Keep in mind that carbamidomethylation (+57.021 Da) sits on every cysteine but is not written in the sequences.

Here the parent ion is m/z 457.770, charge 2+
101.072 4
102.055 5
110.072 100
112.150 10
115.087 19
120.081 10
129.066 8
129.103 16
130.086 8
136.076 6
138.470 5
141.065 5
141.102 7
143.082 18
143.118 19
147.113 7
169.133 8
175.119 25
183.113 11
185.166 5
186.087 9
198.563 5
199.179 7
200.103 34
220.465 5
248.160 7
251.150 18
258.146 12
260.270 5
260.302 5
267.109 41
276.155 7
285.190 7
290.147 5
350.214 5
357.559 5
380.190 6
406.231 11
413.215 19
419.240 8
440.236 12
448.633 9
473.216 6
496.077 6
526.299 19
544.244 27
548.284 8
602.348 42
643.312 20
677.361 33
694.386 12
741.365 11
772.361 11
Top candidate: AAGIPVGTTK (prob. 99%)
Modified residues: none
Chemical formula: C40H71N11O13
Cleavages seen: 6 of 9
From protein: Citrate lyase beta chain (TPE_1046, S5ZLT5)
Protein positions: 112-121
Observed mass: 913.525 Da
Order taken from the database: P5-V6, G7-T8
What each peak is:
ion	m/z
y1	147.113
y2	248.160
y4	406.231
y6	602.348
b2	143.082
b3	200.103
y1-H2O	129.103
y1-NH3	130.086
a2	115.087

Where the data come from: The digest was prepared with trypsin. Instrument for these spectra: Q Exactive.